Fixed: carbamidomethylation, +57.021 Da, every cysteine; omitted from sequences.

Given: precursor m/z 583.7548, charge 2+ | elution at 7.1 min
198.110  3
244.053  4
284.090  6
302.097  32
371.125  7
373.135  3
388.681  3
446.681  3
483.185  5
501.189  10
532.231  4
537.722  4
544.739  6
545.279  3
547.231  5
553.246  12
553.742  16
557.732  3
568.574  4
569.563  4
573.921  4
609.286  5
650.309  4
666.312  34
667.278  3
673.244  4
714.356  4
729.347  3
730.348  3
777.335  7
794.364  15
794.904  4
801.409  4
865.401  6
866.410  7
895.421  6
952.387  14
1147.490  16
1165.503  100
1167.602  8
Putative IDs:
1) GDEAQGDSLM(+15.99)K	99%
Modified residues: oxidation on M10; Theoretical neutral mass: 1165.4921 Da; Intensity explained: 34%; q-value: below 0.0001; Protein: Sel1 domain protein repeat-containing protein (Amuc_0241, B2UMD5); Observed mass: 1165.495 Da; Residues whose order the peaks leave open: G1-E3, S8-K11
Peaks accounted for:
284.090: b3-H2O
302.097: b3
373.135: b4
388.681: y7-H2O 2+
483.185: b5-H2O
501.189: b5
609.286: y5
666.312: y6
673.244: b7
777.335: y7-NH3
794.364: y7
801.409: y8-CH4SO
865.401: y8

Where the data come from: Organism of origin: Akkermansia muciniphila ATCC BAA-835. Sample conditions: strain: ATCC BAA-835; treatment: monoculture; medium: BHI base medium; material: cell pellet; time: 24 h. Proteolytic enzyme: trypsin. The measurements were made on timsTOF Pro.